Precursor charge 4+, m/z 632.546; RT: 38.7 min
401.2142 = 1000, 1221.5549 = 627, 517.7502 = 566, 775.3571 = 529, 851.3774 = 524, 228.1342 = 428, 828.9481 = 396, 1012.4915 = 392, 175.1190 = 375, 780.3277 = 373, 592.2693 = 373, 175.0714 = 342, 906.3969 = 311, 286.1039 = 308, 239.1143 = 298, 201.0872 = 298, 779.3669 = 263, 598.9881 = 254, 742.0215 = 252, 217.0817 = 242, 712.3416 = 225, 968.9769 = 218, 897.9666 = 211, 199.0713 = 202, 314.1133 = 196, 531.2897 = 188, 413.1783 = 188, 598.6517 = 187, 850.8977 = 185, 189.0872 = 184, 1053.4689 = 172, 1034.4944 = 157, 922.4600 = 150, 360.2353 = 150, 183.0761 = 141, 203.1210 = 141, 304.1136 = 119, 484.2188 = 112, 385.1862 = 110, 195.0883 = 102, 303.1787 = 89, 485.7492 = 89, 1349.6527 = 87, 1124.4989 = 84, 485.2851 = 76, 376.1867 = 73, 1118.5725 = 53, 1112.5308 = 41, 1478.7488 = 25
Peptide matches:
1. SSEAESGSSEVKKPAFMDEEVQR (99%)
Molecular formula: C104H167N29O42S | Share of listed intensity explained: 34% | Bond coverage: 13 of 22 | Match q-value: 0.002 | Protein: Small ribosomal subunit protein mS22 (Mrps22, Q9CXW2) | Protein positions: 54-76 | Protein's organism: Mus musculus | Measured neutral mass: 2526.155 Da | Residues the ladder does not order: A4-E5, G7-K12, D18-E19, E20-V21
Explained peaks:
401.2142 = 1000 [n/a], 1221.5549 = 627 [y10], 517.7502 = 566 [n/a], 775.3571 = 529 [y6], 851.3774 = 524 [n/a], 228.1342 = 428 [n/a], 828.9481 = 396 [n/a], 1012.4915 = 392 [y18++], 175.1190 = 375 [y1], 780.3277 = 373 [n/a], 592.2693 = 373 [n/a], 175.0714 = 342 [b2], 906.3969 = 311 [y7], 286.1039 = 308 [b3-H2O], 239.1143 = 298 [n/a], 201.0872 = 298 [n/a], 779.3669 = 263 [n/a], 598.9881 = 254 [n/a], 742.0215 = 252 [y20+++], 217.0817 = 242 [n/a], 712.3416 = 225 [n/a], 968.9769 = 218 [y17++], 897.9666 = 211 [n/a], 199.0713 = 202 [n/a], 314.1133 = 196 [n/a], 531.2897 = 188 [y4], 413.1783 = 188 [n/a], 598.6517 = 187 [n/a], 850.8977 = 185 [n/a], 189.0872 = 184 [n/a], 1053.4689 = 172 [y8], 1034.4944 = 157 [n/a], 922.4600 = 150 [n/a], 360.2353 = 150 [n/a], 183.0761 = 141 [n/a], 203.1210 = 141 [n/a], 304.1136 = 119 [b3], 484.2188 = 112 [n/a], 385.1862 = 110 [n/a], 195.0883 = 102 [n/a], 303.1787 = 89 [y2], 485.7492 = 89 [n/a], 1349.6527 = 87 [y11], 1124.4989 = 84 [y9], 485.2851 = 76 [n/a], 376.1867 = 73 [n/a], 1118.5725 = 53 [n/a], 1112.5308 = 41 [y20++], 1478.7488 = 25 [n/a]

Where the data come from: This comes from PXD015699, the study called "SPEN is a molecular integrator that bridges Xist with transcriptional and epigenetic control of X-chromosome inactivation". The sample was sourced from Mus musculus. Sample conditions: material: nuclear extract; extract: GFP-trap immunoprecipitate. Digest: trypsin. Fragmentation was carried out by HCD, with Q Exactive HF-X as the instrument.